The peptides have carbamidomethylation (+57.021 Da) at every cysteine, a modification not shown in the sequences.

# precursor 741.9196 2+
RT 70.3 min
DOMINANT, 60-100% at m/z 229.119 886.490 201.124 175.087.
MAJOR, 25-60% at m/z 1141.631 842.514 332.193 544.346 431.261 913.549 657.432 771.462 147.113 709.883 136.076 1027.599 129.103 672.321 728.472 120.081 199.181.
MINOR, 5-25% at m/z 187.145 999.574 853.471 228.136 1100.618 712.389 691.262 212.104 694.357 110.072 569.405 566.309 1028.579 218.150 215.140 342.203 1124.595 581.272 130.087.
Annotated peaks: b2 = 229.119; a2 = 201.124; y11 = 1141.631; y8 = 842.514; y3 = 332.193; y5 = 544.346; y4 = 431.261; y9 = 913.549; y6 = 657.432; y1 = 147.113; y10 = 1027.599; y1-H2O = 129.103; y7 = 728.472; int. IN = 228.136; y2 = 218.150; b3 = 342.203; y1-NH3 = 130.087
Peptide call: DLINNANALLVNAK
Confidence: confident
PTMs: none
Formula: C64H111N19O21
Calculated monoisotopic mass: 1481.8202 Da
Mass error: +3.0 ppm
Matched intensity: 52%
Cleavages seen: 12 of 13
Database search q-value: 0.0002
Protein match: Laminin subunit alpha-3 (lama3, A0A8M9Q7C5)
Taxon: Danio rerio
Measured neutral mass: 1481.825 Da
Order taken from the database: D1-L2

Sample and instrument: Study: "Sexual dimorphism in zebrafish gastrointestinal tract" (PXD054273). The biological source of the sample is Danio rerio. Recorded for this sample: material: gastrointestinal tract. Proteolysis: trypsin. Run on Q Exactive HF, fragmented with HCD.